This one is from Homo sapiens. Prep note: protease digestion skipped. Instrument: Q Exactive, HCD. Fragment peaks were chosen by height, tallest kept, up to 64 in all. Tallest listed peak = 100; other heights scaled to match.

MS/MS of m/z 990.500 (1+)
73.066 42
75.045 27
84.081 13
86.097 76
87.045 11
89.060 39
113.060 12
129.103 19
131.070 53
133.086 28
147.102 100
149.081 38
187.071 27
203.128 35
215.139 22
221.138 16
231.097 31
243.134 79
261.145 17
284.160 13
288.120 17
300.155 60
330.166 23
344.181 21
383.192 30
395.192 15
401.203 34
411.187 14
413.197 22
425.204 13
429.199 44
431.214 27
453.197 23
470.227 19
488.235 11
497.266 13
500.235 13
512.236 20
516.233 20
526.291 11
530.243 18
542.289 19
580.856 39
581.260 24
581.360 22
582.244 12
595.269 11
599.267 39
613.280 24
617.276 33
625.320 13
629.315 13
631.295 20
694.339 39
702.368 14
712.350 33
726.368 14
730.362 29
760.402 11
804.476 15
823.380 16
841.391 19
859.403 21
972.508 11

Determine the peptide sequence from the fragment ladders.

The precursor ion (m/z 990.500, charge 1+) has a neutral mass of 989.493 Da.

b ladder (N-terminus first), start = proton (1.007):
b ion 187.071: +186.064 = perhaps W, or A + D, or E + G (order unknown)
b ion 300.155: +113.084 = L/I
b ion 429.199: +129.044 = E
b ion 516.233: +87.034 = S
b ion 617.276: +101.043 = T
b ion 730.362: +113.086 = L/I
b ion 859.403: +129.041 = E
Gap from the last b ion to MH+ - H2O: 113.09 = L/I

Result: [186.064]LESTLEL, incomplete where a mass is shown. Each L may be isoleucine.

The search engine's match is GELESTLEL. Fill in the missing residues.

GE weighs 186.064, for the gap of 186.064.
The whole peptide comes to 989.492 Da, against 989.493 measured.

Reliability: 0.99
Fragment matches:
| m/z | ion |
|---|---|
| 261.145 | y2 |
| 187.071 | b2 |
| 300.155 | b3 |
| 429.199 | b4 |
| 516.233 | b5 |
| 617.276 | b6 |
| 730.362 | b7 |
| 859.403 | b8 |
| 243.134 | y2-H2O |
| 411.187 | b4-H2O |
| 599.267 | b6-H2O |
| 712.350 | b7-H2O |
| 841.391 | b8-H2O |
| 401.203 | a4 |
| 488.235 | a5 |
| 702.368 | a7 |
| 330.166 | int(LES) |
| 344.181 | int(TLE) |
| 431.214 | int(LEST) |
| 86.097 | immonium L/I |